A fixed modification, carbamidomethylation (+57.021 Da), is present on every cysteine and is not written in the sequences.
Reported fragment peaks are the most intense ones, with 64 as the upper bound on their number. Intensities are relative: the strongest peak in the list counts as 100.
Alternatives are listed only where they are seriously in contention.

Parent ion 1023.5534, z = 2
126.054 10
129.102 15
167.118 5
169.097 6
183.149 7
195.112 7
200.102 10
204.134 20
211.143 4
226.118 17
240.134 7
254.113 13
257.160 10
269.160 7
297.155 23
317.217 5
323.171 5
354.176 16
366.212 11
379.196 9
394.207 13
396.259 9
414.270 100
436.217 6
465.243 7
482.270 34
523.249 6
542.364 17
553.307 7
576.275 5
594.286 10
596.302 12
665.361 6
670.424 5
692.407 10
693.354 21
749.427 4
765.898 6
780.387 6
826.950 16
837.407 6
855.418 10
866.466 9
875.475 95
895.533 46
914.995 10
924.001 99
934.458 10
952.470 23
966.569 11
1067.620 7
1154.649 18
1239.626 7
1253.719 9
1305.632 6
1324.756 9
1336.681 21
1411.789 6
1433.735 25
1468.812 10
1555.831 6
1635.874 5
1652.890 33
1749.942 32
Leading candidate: AGAPPPSGSAVSTAPQQKPIGK
Estimated confidence: confident, 99%
Elemental formula: C89H148N26O29; Calculated mass: 2045.0906 Da; Intensity explained: 78%; Backbone bonds with an ion: 17 of 21; Species: Homo sapiens
Assigned peaks:
* 204.134 = y2
* 317.217 = y3
* 414.270 = y4
* 542.364 = y5
* 670.424 = y6
* 895.533 = y8
* 966.569 = y9
* 1067.620 = y10
* 1154.649 = y11
* 1253.719 = y12
* 1324.756 = y13
* 1411.789 = y14
* 1468.812 = y15
* 1555.831 = y16
* 1652.890 = y17
* 826.950 = y17^2
* 1749.942 = y18
* 875.475 = y18^2
* 924.001 = y19^2
* 200.102 = b3
* 297.155 = b4
* 394.207 = b5
* 129.102 = y1-18
* 396.259 = y4-18
* 1635.874 = y17-17
* 866.466 = y18-18^2
* 914.995 = y19-18^2
* 269.160 = a4
* 366.212 = a5
* 167.118 = internal PP-28
* 169.097 = internal AP
* 183.149 = internal PI-28
* 195.112 = internal PP
* 211.143 = internal PI
* 226.118 = internal PQ
* 257.160 = internal QK
* 323.171 = internal GAPP
* 354.176 = internal PQQ
* 379.196 = internal PPPS
* 436.217 = internal PPPSG
* 482.270 = internal PQQK
* 523.249 = internal PPPSGS
* 692.407 = internal PQQKPI

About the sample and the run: The sample comes from Homo sapiens. Recorded for this sample: clinical group: histologically normal; time: fetal; material: testis; extract: basic reversed-phase peptide fractionation; method: basic reversed-phase fractionation, LTQ Orbitrap Elite; fraction: 28. The sample was digested using trypsin. Peptides were fragmented with HCD.